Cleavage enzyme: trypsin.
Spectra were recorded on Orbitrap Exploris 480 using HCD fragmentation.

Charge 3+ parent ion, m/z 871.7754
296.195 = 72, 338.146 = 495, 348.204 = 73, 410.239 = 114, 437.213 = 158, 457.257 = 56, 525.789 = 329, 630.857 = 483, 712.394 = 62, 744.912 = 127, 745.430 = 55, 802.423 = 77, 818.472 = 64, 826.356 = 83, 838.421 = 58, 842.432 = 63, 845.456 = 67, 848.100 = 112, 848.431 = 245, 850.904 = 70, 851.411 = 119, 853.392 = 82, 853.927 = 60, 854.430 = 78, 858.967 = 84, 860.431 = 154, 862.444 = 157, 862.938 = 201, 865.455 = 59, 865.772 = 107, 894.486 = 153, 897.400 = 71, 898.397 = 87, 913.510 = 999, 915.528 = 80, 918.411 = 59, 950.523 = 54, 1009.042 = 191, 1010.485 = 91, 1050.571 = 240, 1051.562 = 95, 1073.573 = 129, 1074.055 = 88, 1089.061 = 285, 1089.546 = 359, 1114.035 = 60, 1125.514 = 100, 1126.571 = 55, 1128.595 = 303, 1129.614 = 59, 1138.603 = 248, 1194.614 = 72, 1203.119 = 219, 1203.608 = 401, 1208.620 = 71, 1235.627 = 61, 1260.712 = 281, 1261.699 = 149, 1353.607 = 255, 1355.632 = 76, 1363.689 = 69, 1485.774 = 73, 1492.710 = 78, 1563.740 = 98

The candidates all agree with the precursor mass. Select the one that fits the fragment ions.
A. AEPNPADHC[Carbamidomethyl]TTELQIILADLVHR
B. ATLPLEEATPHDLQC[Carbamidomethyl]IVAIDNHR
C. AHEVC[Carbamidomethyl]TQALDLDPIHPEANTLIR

C, peptide AHEVC[Carbamidomethyl]TQALDLDPIHPEANTLIR. b and y ions with a match: 0 for A, 0 for B and 23 for C.

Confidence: near certain, 99%
Peak identities:
913.510,y8+
457.257,y8++
1050.571,y9+
525.789,y9++
1260.712,y11+
630.857,y11++
744.912,y13++
802.423,y14++
858.967,y15++
894.486,y16++
1009.042,y18++
1089.061,y19++
1138.603,y20++
1203.119,y21++
848.100,y22+++
338.146,b3+
437.213,b4+
826.356,b7+
897.400,b8+
1010.485,b9+
1125.514,b10+
1353.607,b12+
1563.740,b14+
850.904,b15++
1194.614,y21-NH3++
865.772,p-H2O+++
348.204,internal PIH
848.431,y22+++ isotope
851.411,b15++ isotope